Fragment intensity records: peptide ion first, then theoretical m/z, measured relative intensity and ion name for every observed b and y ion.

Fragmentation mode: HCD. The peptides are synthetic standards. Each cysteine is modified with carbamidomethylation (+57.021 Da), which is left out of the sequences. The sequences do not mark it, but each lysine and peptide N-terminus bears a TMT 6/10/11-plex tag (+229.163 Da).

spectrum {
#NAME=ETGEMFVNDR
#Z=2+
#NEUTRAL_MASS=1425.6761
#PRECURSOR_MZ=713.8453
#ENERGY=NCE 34
M/Z|Abund|label
175.119|1000|y(1)
290.146|60|y(2)
359.213|360|b(1)
404.189|50|y(3)
460.260|110|b(2)
503.257|50|y(4)
517.282|40|b(3)
646.325|310|b(4)
650.326|50|y(5)
777.365|360|b(5)
781.366|160|y(6)
910.409|20|y(7)
924.433|290|b(6)
967.430|100|y(8)
1023.502|150|b(7)
1068.478|220|y(9)
1137.545|40|b(8)
1252.572|290|b(9)
}

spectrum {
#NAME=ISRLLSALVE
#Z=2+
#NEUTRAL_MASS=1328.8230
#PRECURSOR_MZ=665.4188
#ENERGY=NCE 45
M/Z|Abund|label
148.060|520|y(1)
247.129|350|y(2)
343.254|350|b(1)
406.781|150|b(5)^2
430.286|150|b(2)
450.297|850|b(6)^2
485.816|1000|b(7)^2
542.358|470|b(8)^2
586.387|130|b(3)
591.892|50|b(9)^2
699.471|50|b(4)
812.556|80|b(5)
899.588|280|b(6)
970.625|450|b(7)
987.583|90|y(9)
1083.709|90|b(8)
}

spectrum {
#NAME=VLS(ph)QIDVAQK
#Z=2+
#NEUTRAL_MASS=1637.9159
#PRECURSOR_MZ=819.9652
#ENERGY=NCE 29
M/Z|Abund|label
329.239|1000|b(1)
376.276|640|y(1)
442.323|710|b(2)
504.334|400|y(2)
575.371|660|y(3)
674.440|930|y(4)
789.467|610|y(5)
850.464|170|b(5)
902.551|280|y(6)
965.491|170|b(6)
1030.609|320|y(7)
1064.559|70|b(7)
1135.596|90|b(8)
1197.608|80|y(8)
1263.655|50|b(9)
1310.692|50|y(9)
}

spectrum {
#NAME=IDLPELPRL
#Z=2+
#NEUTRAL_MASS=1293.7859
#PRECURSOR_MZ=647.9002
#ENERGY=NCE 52
M/Z|Abund|label
288.203|20|y(2)
343.254|160|b(1)
385.256|290|y(3)
458.281|1000|b(2)
498.340|110|y(4)
571.365|320|b(3)
668.418|60|b(4)
724.435|180|y(6)
797.461|80|b(5)
837.519|60|y(7)
}

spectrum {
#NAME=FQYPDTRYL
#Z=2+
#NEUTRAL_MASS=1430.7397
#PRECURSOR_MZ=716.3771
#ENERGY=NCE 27
M/Z|Abund|label
295.165|10|y(2)
377.239|60|b(1)
505.297|50|b(2)
552.314|1000|y(4)
569.298|110|b(7)^2
650.830|40|b(8)^2
668.361|110|b(3)
764.394|40|y(6)
880.440|850|b(5)
927.457|30|y(7)
981.488|10|b(6)
1055.516|30|y(8)
}

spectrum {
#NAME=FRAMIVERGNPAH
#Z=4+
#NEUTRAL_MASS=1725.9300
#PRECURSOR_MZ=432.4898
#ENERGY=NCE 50
M/Z|Abund|label
156.077|1000|y(1)
227.114|70|y(2)
267.173|160|b(2)^2
302.692|70|b(3)^2
324.167|30|y(3)
368.212|150|b(4)^2
377.239|120|b(1)
411.576|40|b(8)^3
424.754|100|b(5)^2
468.597|20|b(10)^3
474.289|70|b(6)^2
538.810|100|b(7)^2
604.377|10|b(3)
735.417|40|b(4)
848.501|40|b(5)
1076.612|10|b(7)
}

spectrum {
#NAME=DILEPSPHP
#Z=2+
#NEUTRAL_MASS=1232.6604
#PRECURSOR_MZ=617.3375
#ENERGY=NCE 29
M/Z|Abund|label
116.071|180|y(1)
253.130|80|y(2)
345.197|300|b(1)
350.182|150|y(3)
437.214|20|y(4)
458.281|70|b(2)
534.267|180|y(5)
559.806|1000|b(8)^2
571.365|110|b(3)
700.408|580|b(4)
797.461|40|b(5)
884.493|480|b(6)
981.545|30|b(7)
}

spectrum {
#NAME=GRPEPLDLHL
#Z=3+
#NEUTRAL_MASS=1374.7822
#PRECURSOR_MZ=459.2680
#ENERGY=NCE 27
M/Z|Abund|label
132.102|20|y(1)
222.150|10|b(2)^2
269.161|100|y(2)
335.198|80|b(4)^2
382.245|120|y(3)
440.266|10|b(6)^2
497.272|50|y(4)
497.780|1000|b(7)^2
554.322|770|b(8)^2
622.851|70|b(9)^2
707.409|20|y(6)
}

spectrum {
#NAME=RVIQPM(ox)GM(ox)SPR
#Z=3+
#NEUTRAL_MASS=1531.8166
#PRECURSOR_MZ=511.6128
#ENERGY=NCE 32
M/Z|Abund|label
175.119|556|y(1)
193.639|111|b(1)^2
272.172|667|y(2)
299.716|222|b(3)^2
359.204|444|y(3)
363.745|1000|b(4)^2
404.178|444|y(7)^2
412.271|222|b(5)^2
485.789|222|b(6)^2
514.300|222|b(7)^2
563.261|556|y(5)
587.817|111|b(8)^2
598.424|444|b(3)
631.333|333|b(9)^2
710.296|111|y(6)
726.482|556|b(4)
807.349|444|y(7)
}

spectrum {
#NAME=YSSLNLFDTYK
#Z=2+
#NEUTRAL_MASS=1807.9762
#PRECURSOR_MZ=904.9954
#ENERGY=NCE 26
M/Z|Abund|label
376.276|310|y(1)
393.234|300|b(1)
480.266|110|b(2)
539.339|120|y(2)
567.298|160|b(3)
640.387|1000|y(3)
680.382|200|b(4)
755.414|160|y(4)
794.425|220|b(5)
902.482|280|y(5)
907.509|250|b(6)
1015.566|190|y(6)
1054.577|160|b(7)
1129.609|270|y(7)
1169.604|740|b(8)
1242.693|70|y(8)
1270.652|100|b(9)
1329.725|150|y(9)
1416.757|270|y(10)
1433.715|140|b(10)
}

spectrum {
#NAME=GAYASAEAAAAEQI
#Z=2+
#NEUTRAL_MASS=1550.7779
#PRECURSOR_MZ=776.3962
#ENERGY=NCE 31
M/Z|Abund|label
132.102|125|y(1)
260.160|531|y(2)
358.229|125|b(2)
389.203|156|y(3)
521.292|125|b(3)
592.329|312|b(4)
679.361|312|b(5)
750.398|375|b(6)
879.441|687|b(7)
950.478|750|b(8)
1021.515|906|b(9)
1092.552|1000|b(10)
1163.589|437|b(11)
1292.632|375|b(12)
}

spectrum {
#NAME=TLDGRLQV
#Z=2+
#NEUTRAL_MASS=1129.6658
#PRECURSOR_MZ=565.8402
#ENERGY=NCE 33
M/Z|Abund|label
246.145|59|y(2)
331.218|147|b(1)
386.729|294|b(5)^2
443.271|59|b(6)^2
444.302|88|b(2)
507.301|294|b(7)^2
559.329|1000|b(3)
572.352|1000|y(5)
616.350|29|b(4)
687.378|59|y(6)
800.462|88|y(7)
}

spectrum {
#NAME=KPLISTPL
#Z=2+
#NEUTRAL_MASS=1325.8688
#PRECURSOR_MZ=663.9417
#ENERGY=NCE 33
M/Z|Abund|label
229.155|750|y(2)
330.202|70|y(3)
455.828|240|b(4)^2
499.344|330|b(5)^2
549.868|1000|b(6)^2
587.428|230|b(1)
740.455|30|y(7)
797.565|40|b(3)
910.649|80|b(4)
997.681|90|b(5)
1098.729|220|b(6)
}